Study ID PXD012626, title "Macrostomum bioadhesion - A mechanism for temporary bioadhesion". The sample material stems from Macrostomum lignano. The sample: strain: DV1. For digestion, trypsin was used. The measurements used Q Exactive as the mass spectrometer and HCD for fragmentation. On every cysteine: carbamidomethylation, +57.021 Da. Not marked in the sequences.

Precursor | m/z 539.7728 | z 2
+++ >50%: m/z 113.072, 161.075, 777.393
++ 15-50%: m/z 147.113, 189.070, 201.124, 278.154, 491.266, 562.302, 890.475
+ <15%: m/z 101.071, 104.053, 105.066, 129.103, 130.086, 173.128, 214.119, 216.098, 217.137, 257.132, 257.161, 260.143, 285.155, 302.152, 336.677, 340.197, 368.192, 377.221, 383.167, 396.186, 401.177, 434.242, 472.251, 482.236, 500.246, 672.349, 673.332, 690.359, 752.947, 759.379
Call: GMISQAGGVMK - very strong, 99%
Chemical formula: C44H79N13O14S2 | Monoisotopic mass: 1077.5311 Da | Share of listed intensity explained: 68% | Residues the ladder does not order: G1-M2
Fragment annotation: 777.393: y8 | 161.075: a2 | 189.070: b2 | 562.302: y6 | 278.154: y2 | 491.266: y5 | 147.113: y1 | 890.475: y9 | 201.124: internal IS | 129.103: y1-H2O | 673.332: y7-NH3 | 285.155: internal AGGV | 434.242: y4 | 690.359: y7 | 216.098: internal SQ | 214.119: internal GGV | 104.053: imm M | 130.086: y1-NH3 | 377.221: y3 | 302.152: b3 | 173.128: internal IS-CO | 101.071: imm Q | 759.379: y8-H2O | 260.143: y2-H2O